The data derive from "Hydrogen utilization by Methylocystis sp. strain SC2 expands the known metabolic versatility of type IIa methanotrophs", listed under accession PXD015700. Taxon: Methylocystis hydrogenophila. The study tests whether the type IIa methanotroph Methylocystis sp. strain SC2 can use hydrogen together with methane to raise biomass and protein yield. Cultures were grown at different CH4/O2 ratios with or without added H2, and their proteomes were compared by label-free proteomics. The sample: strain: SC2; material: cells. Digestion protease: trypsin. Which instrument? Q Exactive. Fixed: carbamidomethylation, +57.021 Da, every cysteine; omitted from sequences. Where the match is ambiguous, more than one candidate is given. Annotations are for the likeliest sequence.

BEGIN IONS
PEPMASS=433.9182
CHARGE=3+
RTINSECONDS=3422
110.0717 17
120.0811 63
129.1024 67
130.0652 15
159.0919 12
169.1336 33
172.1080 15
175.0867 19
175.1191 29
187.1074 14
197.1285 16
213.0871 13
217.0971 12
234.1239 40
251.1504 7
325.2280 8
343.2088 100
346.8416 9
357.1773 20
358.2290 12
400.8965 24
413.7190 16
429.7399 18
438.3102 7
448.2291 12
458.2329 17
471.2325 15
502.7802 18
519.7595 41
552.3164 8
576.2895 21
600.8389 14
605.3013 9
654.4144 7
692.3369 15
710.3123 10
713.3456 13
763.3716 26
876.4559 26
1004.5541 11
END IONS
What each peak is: 175.12 -> y(1) | 343.21 -> y(3) | 172.11 -> y(3)++ | 458.23 -> y(4) | 605.30 -> y(5) | 692.34 -> y(6) | 763.37 -> y(7) | 876.46 -> y(8) | 1004.55 -> y(9) | 502.78 -> y(9)++ | 552.32 -> y(10)++ | 600.84 -> y(11)++ | 400.90 -> y(11)+++ | 197.13 -> b(2) | 169.13 -> a(2) | 213.09 -> int(DP) | 438.31 -> int(PVKL) | 120.08 -> Imm-F
Call: VPVKLASFDPAR
Confidence: confident, 99%
Close rivals: n/a
PTMs: none; Precursor error: -1.5 ppm; Matched intensity: 52%; Backbone bonds with an ion: 10 of 11; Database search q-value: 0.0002; Neutral mass: 1298.733 Da